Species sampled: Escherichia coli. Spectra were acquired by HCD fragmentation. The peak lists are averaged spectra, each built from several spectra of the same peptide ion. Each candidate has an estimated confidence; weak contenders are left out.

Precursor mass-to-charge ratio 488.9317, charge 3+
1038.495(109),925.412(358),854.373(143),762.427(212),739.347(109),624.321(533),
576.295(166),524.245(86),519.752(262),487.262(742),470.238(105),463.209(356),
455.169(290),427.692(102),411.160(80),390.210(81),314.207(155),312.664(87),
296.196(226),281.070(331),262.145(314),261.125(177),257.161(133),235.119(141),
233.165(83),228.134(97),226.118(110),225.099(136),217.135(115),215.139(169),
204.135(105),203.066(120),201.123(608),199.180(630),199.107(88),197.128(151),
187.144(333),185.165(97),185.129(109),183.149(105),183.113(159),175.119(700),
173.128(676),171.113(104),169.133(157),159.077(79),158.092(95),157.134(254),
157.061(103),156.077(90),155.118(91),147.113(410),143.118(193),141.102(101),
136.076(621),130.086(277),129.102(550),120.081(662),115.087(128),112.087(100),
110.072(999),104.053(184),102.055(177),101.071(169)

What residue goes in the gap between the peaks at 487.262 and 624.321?
Observed 137.059, residue mass 137.059, matched to histidine (H).

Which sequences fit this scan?
1. LSILIADDHPTNR, probability 99%

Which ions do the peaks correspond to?
- y1 +R, 175.12
- y3 +TN, 390.21
- y4 +P, 487.26
- y5 +H, 624.32
- y5^2, 312.66
- y6 +D, 739.35
- y7 +D, 854.37
- y7^2, 427.69
- y8 +A, 925.41
- y8^2, 463.21
- y9 +I, 1038.50
- y9^2, 519.75
- y10^2 +L, 576.30
- b2 +LS, 201.12
- b3 +I, 314.21
- y1-NH3, 158.09
- y4-NH3, 470.24
- b2-H2O, 183.11
- b3-H2O, 296.20
- a2, 173.13
- int. IA-CO, 157.13
- int. PT-CO, 171.11
- int. IA, 185.13
- int. PT, 199.11
- int. HP, 235.12
- immonium H, 110.07
- immonium R-NH3, 112.09

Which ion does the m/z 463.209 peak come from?
The m/z 463.209 peak is y8^2, meaning the last 8 residues (ADDHPTNR), charge 2+.

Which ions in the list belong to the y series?
y1, y3, y4, y5, y6, y7, y8, y9 and y10.